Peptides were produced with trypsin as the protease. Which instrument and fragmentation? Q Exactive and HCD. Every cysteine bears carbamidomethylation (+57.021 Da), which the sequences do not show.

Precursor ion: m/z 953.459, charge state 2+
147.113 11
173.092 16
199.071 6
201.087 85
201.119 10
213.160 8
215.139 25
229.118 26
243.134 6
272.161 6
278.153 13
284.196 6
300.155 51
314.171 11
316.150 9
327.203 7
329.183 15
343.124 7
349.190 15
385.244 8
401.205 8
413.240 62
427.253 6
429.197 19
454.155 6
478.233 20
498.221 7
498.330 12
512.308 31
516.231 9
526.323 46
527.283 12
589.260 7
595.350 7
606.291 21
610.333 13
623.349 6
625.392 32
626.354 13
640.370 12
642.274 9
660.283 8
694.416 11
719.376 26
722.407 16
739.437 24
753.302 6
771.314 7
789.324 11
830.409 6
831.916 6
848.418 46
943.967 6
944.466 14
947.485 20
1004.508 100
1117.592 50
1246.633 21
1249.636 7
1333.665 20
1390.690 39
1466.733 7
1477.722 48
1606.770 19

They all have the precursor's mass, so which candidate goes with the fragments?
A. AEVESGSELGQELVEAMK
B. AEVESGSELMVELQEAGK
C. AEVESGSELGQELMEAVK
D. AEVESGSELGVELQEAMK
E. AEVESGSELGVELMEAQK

Answer: D (AEVESGSELGVELQEAMK).

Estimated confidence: very high, 99%
Ions assigned: 147.113 [y(1)] | 173.092 [a(2)] | 201.087 [b(2)] | 215.139 [int EL-CO] | 229.118 [int EV] | 243.134 [int EL] | 272.161 [a(3)] | 278.153 [y(2)] | 300.155 [b(3)] | 316.150 [int VES] | 349.190 [y(3)] | 401.205 [a(4)] | 429.197 [b(4)] | 478.233 [y(4)] | 498.221 [b(5)-H2O] | 516.231 [b(5)] | 589.260 [y(5)-NH3] | 606.291 [y(5)] | 642.274 [b(7)-H2O] | 660.283 [b(7)] | 719.376 [y(6)] | 771.314 [b(8)-H2O] | 789.324 [b(8)] | 830.409 [y(7)-H2O] | 848.418 [y(7)] | 947.485 [y(8)] | 1004.508 [y(9)] | 1117.592 [y(10)] | 1246.633 [y(11)] | 1333.665 [y(12)] | 1390.690 [y(13)] | 1477.722 [y(14)] | 1606.770 [y(15)]